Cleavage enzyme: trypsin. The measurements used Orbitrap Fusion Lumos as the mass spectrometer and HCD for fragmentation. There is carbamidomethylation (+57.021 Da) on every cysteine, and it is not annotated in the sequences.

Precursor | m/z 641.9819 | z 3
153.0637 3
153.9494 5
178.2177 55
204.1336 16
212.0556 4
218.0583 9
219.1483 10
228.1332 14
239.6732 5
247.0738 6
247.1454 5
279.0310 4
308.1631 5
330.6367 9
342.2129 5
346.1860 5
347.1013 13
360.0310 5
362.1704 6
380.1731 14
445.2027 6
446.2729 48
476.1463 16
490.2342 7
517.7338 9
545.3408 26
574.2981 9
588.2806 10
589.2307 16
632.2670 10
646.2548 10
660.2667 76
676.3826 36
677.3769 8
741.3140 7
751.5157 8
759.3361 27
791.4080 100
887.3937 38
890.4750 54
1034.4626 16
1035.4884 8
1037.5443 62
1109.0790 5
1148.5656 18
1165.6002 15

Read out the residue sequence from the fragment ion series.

The neutral mass is 1922.924 Da for the 3+ precursor at m/z 641.9819.

The y ions, taken from the C-terminus, build up from water plus a proton (19.018):
y2 204.1336: +185.1158 = a mass that would fit G + K
y(n) 446.2729: +242.1393 = a mass that would fit E + L/I, or K + N
y(n) 545.3408: +99.0679 = V
y(n) 676.3826: +131.0418 = M
y(n) 791.4080: +115.0254 = D
y(n) 890.4750: +99.0670 = V
y(n) 1037.5443: +147.0693 = F
y(n) 1165.6002: +128.0559 = Q
Remaining mass between the last y ion and MH+: 758.33 = a stretch that the mass alone does not identify

Beginning at a proton (1.007), read the b ions from the N-terminus:
b2 218.0583: +217.0510 = a mass that would fit C(+57.02) + G
b3 347.1013: +129.0430 = E
b4 476.1463: +129.0450 = E
b5 589.2307: +113.0844 = L/I
b6 660.2667: +71.0360 = A
b7 759.3361: +99.0694 = V
b8 887.3937: +128.0576 = Q
b9 1034.4626: +147.0689 = F

That gives {217.0510}EELAVQFVDMV{242.1393}{185.1158}; these steps do not settle the rest. Leu and Ile weigh the same, so both are written L.

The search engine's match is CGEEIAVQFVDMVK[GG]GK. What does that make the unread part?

217.0510 Da is C[Carbamidomethyl]G, whose residues add up to 217.052.
242.1393 Da is K[GG], whose residues add up to 242.138.
185.1158 Da is GK, whose residues add up to 185.116.
Total: 1922.923 Da calculated, 1922.924 Da from the precursor.

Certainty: very high, 99%
Peaks accounted for:
y2+: 204.1336
y3+: 446.2729
y4+: 545.3408
y5+: 676.3826
y6+: 791.4080
y7+: 890.4750
y8+: 1037.5443
y9+: 1165.6002
b2+: 218.0583
b3+: 347.1013
b4+: 476.1463
b5+: 589.2307
b6+: 660.2667
b7+: 759.3361
b8+: 887.3937
b9+: 1034.4626
y9-NH3+: 1148.5656
y9-H2O++: 574.2981
a6+: 632.2670
int. FV-CO: 219.1483
int. VQ: 228.1332
int. DM: 247.0738
int. FV: 247.1454
int. VK[GG]: 342.2129
int. FVD: 362.1704
int. DMVK[GG]: 588.2806